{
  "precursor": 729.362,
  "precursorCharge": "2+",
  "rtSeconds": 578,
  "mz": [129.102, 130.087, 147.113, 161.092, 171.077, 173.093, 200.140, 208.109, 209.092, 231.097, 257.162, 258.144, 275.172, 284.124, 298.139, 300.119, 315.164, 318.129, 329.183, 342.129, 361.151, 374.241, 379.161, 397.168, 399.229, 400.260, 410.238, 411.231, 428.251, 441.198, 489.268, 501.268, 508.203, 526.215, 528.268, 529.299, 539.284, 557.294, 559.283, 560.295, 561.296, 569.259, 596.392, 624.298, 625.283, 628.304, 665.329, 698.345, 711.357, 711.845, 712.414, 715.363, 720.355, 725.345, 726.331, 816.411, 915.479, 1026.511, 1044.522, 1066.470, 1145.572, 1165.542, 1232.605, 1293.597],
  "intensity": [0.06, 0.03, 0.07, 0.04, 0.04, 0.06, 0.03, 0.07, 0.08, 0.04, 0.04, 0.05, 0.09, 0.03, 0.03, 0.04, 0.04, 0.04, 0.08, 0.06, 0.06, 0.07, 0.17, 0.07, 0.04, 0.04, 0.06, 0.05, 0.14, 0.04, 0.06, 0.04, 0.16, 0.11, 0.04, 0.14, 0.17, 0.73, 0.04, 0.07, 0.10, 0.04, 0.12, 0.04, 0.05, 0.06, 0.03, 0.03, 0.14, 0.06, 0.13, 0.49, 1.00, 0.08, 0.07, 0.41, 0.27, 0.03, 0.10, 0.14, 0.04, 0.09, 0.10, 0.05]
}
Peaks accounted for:
147.113  y1+
275.172  y2+
374.241  y3+
489.268  y4+
715.363  y6+
816.411  y7+
915.479  y8+
1044.522  y9+
1145.572  y10+
1232.605  y11+
665.329  y12++
129.102  y1-H2O+
130.087  y1-NH3+
257.162  y2-H2O+
258.144  y2-NH3+
1026.511  y9-H2O+
208.109  b2-H2O+
209.092  b2-NH3+
397.168  b4-NH3+
526.215  b5-NH3+
624.298  b6-H2O+
625.283  b6-NH3+
725.345  b7-H2O+
726.331  b7-NH3+
1066.470  b10-H2O+
1165.542  b11-H2O+
1293.597  b12-H2O+
720.355  parent-H2O++
231.097  int. TE
300.119  int. STE-H2O
318.129  int. STE
342.129  int. PED
441.198  int. PEDV
569.259  int. PEDVQ
Best match: QPSTEVTPEDVQK [0.99]
Mods: none; Elemental formula: C61H100N16O25; Calculated monoisotopic mass: 1456.7046 Da; Explained intensity: 58%; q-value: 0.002; Precursor neutral mass: 1456.709 Da; Specificity: one end was not made by the enzyme

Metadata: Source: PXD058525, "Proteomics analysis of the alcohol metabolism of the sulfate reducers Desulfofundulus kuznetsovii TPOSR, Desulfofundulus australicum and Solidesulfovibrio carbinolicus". Recorded for this sample: organism: Desulfofundulus kuznetsovii; strain: TPOSR; material: cells; genotype: wild type; treatment: electron donor: lactate (control); dose: 20 mM; time: mid-exponential phase; setting: 55 °C. The protein sample was treated with trypsin for digestion. Instrument and fragmentation method: Orbitrap Exploris 480, HCD.